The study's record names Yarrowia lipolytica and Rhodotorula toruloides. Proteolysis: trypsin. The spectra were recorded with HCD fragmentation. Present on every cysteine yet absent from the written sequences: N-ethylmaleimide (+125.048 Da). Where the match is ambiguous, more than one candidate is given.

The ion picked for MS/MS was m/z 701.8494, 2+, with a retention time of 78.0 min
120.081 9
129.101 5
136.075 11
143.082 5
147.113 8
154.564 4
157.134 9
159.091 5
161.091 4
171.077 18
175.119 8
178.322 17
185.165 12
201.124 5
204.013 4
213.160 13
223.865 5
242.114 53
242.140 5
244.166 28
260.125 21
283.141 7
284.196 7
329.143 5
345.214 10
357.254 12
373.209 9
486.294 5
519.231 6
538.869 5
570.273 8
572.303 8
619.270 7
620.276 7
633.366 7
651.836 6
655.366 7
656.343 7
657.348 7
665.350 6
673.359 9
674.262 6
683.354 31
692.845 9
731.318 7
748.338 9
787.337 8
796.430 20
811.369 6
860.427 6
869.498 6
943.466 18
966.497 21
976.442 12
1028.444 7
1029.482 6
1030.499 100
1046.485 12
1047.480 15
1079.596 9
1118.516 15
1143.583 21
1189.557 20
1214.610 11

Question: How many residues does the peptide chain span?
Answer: 12 residues.

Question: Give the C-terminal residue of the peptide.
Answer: Lysine (K)

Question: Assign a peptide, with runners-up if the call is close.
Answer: STAISM[Oxidation]YFELPK
Estimated confidence: 99%
Close rivals: n/a

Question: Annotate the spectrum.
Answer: y1 = 147.11, y2 = 244.17, y3 = 357.25, y4 = 486.29, y5 = 633.37, y6 = 796.43, y7 = 943.47, y8 = 1030.50, y9 = 1143.58, y9^2 = 572.30, y10 = 1214.61, b3 = 260.13, b4 = 373.21, y8-64 = 966.50, b2-18 = 171.08, b3-18 = 242.11, b9-18 = 1028.44, a2 = 161.09, a4 = 345.21, p-18^2 = 692.85, int IS = 201.12, Imm-F = 120.08, Imm-Y = 136.08

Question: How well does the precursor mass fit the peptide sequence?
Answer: The mass error is -0.5 ppm, as the calculated m/z is 701.8498.

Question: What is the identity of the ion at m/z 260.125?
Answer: You are looking at b3 at m/z 260.125, which corresponds to the first 3 residues (STA), charge 1+.

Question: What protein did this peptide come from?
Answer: Elongation factor 2 (AAT19DRAFT_14093, A0A2T0AAN7, Rhodotorula toruloides), residues 116 to 127; the same sequence is also encoded elsewhere (other genes: 3).